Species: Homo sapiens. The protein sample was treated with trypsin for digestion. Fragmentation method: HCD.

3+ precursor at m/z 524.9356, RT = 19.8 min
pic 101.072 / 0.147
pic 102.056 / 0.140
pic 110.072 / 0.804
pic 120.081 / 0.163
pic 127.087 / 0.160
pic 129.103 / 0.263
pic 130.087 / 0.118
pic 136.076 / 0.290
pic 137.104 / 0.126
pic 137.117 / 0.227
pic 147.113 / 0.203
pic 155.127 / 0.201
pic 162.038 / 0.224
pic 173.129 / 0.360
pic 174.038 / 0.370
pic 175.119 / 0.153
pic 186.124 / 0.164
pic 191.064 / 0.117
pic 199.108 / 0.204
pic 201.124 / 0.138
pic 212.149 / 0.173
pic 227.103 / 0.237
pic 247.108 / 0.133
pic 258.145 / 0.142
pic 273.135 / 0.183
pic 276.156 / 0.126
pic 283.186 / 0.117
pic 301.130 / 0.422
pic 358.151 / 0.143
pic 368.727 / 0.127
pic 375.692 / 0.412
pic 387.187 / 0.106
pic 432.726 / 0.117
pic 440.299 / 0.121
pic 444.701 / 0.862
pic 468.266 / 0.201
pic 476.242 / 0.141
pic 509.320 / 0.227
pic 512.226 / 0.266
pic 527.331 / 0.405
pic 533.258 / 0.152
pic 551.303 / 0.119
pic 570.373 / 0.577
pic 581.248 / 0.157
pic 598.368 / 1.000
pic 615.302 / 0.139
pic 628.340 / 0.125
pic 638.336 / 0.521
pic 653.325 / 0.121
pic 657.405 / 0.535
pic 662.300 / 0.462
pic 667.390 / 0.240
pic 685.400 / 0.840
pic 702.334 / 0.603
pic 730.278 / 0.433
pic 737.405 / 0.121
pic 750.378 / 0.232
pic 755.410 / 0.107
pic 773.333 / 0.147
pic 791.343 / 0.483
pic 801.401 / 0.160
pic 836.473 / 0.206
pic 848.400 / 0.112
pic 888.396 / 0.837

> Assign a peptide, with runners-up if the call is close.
{"RILGSASPEEEQEK": "99%"}

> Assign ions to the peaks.
| m/z | ion |
|---|---|
| 101.072 | imm(Q) |
| 102.056 | imm(E) |
| 127.087 | b2-NH3++ |
| 129.103 | y1-H2O |
| 130.087 | y1-NH3 |
| 147.113 | y1 |
| 258.145 | y2-H2O |
| 276.156 | y2 |
| 387.187 | y3-NH3 |
| 440.299 | b4 |
| 444.701 | y7++ |
| 509.320 | b5-H2O |
| 527.331 | b5 |
| 533.258 | y4 |
| 570.373 | a6 |
| 598.368 | b6 |
| 657.405 | a7 |
| 662.300 | y5 |
| 667.390 | b7-H2O |
| 685.400 | b7 |
| 773.333 | y6-H2O |
| 791.343 | y6 |
| 888.396 | y7 |